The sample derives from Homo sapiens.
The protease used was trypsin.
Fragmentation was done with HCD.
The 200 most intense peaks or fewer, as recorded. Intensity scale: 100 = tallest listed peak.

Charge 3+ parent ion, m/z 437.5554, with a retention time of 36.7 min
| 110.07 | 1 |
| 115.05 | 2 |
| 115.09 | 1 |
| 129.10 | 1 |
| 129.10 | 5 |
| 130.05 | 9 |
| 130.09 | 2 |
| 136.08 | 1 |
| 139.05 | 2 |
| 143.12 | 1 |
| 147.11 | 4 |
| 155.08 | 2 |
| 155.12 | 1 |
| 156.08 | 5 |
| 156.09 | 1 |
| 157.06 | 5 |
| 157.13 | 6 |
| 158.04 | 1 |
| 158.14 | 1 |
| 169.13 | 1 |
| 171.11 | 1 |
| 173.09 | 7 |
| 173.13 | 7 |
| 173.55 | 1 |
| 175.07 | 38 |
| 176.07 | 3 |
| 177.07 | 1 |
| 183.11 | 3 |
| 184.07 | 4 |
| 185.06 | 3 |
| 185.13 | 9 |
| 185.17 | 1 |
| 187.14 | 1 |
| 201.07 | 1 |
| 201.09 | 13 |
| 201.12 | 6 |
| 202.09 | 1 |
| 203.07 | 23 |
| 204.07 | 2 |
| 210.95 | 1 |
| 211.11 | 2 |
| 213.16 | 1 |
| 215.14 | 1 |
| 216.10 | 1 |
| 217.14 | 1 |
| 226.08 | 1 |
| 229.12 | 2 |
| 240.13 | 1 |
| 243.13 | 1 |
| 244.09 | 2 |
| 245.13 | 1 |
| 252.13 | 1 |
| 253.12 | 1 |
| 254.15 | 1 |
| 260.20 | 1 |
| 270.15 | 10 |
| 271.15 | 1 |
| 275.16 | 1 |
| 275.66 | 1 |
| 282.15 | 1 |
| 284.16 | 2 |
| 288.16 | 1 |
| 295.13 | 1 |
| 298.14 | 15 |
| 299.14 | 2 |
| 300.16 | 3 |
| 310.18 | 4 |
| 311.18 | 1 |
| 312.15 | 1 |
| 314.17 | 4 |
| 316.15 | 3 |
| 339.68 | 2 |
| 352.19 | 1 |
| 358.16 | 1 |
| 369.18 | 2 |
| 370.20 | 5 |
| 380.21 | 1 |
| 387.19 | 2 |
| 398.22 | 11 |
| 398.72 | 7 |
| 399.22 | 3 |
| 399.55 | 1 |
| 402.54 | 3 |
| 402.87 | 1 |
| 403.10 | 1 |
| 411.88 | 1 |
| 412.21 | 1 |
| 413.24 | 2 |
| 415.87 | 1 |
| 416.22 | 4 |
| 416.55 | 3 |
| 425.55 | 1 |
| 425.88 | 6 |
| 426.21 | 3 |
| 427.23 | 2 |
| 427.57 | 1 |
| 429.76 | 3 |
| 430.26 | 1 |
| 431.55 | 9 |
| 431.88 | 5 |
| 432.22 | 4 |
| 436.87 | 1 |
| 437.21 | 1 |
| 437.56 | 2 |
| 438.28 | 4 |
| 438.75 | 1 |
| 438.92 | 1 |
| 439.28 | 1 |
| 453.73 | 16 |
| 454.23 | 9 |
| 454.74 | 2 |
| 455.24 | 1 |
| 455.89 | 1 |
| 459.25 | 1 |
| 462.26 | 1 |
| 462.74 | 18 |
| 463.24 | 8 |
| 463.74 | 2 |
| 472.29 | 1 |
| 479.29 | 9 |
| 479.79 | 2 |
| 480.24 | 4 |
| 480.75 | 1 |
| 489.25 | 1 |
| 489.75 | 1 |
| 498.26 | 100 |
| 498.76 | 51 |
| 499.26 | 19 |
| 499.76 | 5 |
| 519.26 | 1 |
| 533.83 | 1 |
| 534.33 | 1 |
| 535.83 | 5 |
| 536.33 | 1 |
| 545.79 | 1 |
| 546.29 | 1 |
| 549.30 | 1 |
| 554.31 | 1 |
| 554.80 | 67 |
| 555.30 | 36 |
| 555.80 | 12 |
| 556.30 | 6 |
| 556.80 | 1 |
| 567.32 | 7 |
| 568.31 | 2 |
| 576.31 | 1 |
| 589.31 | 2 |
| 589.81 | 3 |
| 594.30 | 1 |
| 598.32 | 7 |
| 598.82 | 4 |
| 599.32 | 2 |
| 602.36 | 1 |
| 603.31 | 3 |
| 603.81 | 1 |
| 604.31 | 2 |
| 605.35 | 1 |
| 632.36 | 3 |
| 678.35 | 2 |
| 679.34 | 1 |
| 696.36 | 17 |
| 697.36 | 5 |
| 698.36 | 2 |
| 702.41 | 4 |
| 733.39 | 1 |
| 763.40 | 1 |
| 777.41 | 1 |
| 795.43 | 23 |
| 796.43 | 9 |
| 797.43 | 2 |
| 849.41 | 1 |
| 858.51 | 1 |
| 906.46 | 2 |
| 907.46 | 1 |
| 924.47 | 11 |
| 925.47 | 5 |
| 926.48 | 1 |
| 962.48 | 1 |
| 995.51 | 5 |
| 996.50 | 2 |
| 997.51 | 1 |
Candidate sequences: {"DSLAEVEEKYK": "99%"}
PTMs: none
Formula: C57H91N13O22
Bond coverage: 9 of 10
Neutral mass: 1309.644 Da
Order taken from the database: E8-K9
Ions assigned:
ion	m/z
y1	147.11
y2	310.18
y4	567.32
y4²⁺	284.16
y5	696.36
y6	795.43
y6²⁺	398.22
y7	924.47
y7²⁺	462.74
y8	995.51
y8²⁺	498.26
y9²⁺	554.80
y9³⁺	370.20
y10²⁺	598.32
b2	203.07
b3	316.15
b4	387.19
y1-H2O	129.10
y1-NH3	130.09
y4-H2O	549.30
y4-H2O²⁺	275.16
y5-H2O	678.35
y5-H2O²⁺	339.68
y6-H2O	777.41
y7-H2O	906.46
y7-H2O²⁺	453.73
y8-H2O²⁺	489.25
y8-NH3²⁺	489.75
y9-H2O²⁺	545.79
y9-NH3²⁺	546.29
y10-H2O²⁺	589.31
b2-H2O	185.06
b3-H2O	298.14
b4-H2O	369.18
a2	175.07
a3	288.16
p-H2O³⁺	431.55
p³⁺	437.56
internal-LA-CO	157.13
internal-AE-CO	173.09
internal-SL-CO	173.13
internal-SL-H2O	183.11
internal-LA	185.13
internal-AE	201.09
internal-SL	201.12
internal-EV-H2O	211.11
internal-EV	229.12
internal-AEV-H2O	282.15
internal-AEV	300.16
internal-LAE	314.17
internal-EVE	358.16
immonium Y	136.08
internal-LA-CO M+1	158.14
a2 M+1	176.07
internal-AE M+1	202.09
b2 M+1	204.07
y4-H2O²⁺ M+1	275.66
b3-H2O M+1	299.14
y2 M+1	311.18
y6²⁺ M+1	398.72
y6²⁺ M+2	399.22
p-H2O³⁺ M+1	431.88
p-H2O³⁺ M+2	432.22
y7-H2O²⁺ M+1	454.23
y7-H2O²⁺ M+2	454.74
y7-H2O²⁺ M+3	455.24
y7²⁺ M+1	463.24
y7²⁺ M+2	463.74
y8²⁺ M+1	498.76
y8²⁺ M+2	499.26
y8²⁺ M+3	499.76
y9²⁺ M+1	555.30
y9²⁺ M+2	555.80
y9²⁺ M+3	556.30
y4 M+1	568.31
y10-H2O²⁺ M+1	589.81
y10²⁺ M+1	598.82
y10²⁺ M+2	599.32
y5 M+1	697.36
y5 M+2	698.36
y6 M+1	796.43
y6 M+2	797.43
y7-H2O M+1	907.46
y7 M+1	925.47
y7 M+2	926.48
y8 M+1	996.50
y8 M+2	997.51